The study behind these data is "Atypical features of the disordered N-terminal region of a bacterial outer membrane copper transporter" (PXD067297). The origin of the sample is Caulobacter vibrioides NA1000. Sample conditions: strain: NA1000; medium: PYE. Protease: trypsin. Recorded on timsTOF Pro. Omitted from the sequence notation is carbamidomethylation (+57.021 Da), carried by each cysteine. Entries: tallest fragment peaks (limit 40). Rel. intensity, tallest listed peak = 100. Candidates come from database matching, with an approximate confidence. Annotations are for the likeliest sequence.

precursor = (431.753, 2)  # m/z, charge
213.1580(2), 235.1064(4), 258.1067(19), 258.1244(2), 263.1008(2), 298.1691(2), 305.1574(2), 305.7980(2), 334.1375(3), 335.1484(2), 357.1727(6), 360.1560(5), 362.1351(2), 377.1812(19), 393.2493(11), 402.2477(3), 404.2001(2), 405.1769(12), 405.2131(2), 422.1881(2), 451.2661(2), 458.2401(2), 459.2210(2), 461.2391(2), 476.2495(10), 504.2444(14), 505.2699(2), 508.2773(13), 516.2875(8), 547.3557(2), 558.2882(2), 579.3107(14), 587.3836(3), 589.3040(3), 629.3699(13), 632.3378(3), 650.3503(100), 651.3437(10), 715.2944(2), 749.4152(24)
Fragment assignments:
  393.2493 y3
  508.2773 y4
  579.3107 y5
  650.3503 y6
  749.4152 y7
  213.1580 b2
  632.3378 y6-H2O
  235.1064 internal DF-CO
  258.1067 internal AAD
  263.1008 internal DF
  334.1375 internal ADF
  357.1727 internal VAAD
  405.1769 internal AADF
Proposed peptides:
1. LVAADFVK | very high
Molecular formula: C41H67N9O11
Share of listed intensity explained: 64%
Bonds covered: 5 of 7
Measured neutral mass: 861.491 Da